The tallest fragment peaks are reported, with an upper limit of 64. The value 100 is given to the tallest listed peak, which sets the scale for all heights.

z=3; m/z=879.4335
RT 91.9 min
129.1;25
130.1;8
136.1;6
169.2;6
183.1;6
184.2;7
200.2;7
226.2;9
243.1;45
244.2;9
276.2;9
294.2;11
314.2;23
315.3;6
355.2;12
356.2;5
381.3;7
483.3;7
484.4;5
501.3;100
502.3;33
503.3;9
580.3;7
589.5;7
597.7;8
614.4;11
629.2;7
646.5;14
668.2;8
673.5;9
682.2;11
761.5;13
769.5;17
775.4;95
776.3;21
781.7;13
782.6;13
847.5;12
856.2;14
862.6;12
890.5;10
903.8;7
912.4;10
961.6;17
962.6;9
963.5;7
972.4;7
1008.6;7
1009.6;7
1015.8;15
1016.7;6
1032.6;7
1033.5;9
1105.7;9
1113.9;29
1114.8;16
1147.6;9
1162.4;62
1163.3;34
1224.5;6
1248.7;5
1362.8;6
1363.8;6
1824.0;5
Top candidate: [Acetyl]-AEAPPVSGTFKFNTDAAEFIPQEK [near certain, 99%]
Formula: C120H178N28O39
Mass error: -0.7 ppm
Bond coverage: 14 of 23
Source protein: Transcriptional repressor NF-X1 (NFX1, Q12986)
Protein's organism: Homo sapiens
Order taken from the database: A1-E2, P5-V6, S7-F12, P21-Q22, E23-K24
Assigned peaks:
129.1: y(1)-H2O
243.1: b(2)
276.2: y(2)
314.2: b(3)
381.3: y(6)++
483.3: y(4)-H2O
501.3: y(4)
502.3: y(4) iso1
589.5: b(6)-H2O
614.4: y(5)
682.2: y(12)++
761.5: y(6)
775.4: y(21)+++
890.5: y(7)
961.6: y(8)
962.6: y(8) iso1
1015.8: y(18)++
1032.6: y(9)
1113.9: y(20)++
1147.6: y(10)
1162.4: y(21)++
1248.7: y(11)
1362.8: y(12)
1363.8: y(12) iso1

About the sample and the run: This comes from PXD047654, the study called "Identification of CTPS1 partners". Derived from Homo sapiens. Sample conditions: strain: HEK293T; material: cells; extract: GFP-Trap immunoprecipitate, on-bead tryptic digest. The proteins were cleaved with trypsin. Mass spectrometer: Orbitrap Fusion. Fragmentation method: HCD. The fragment scans are low resolution (about ±0.5 m/z).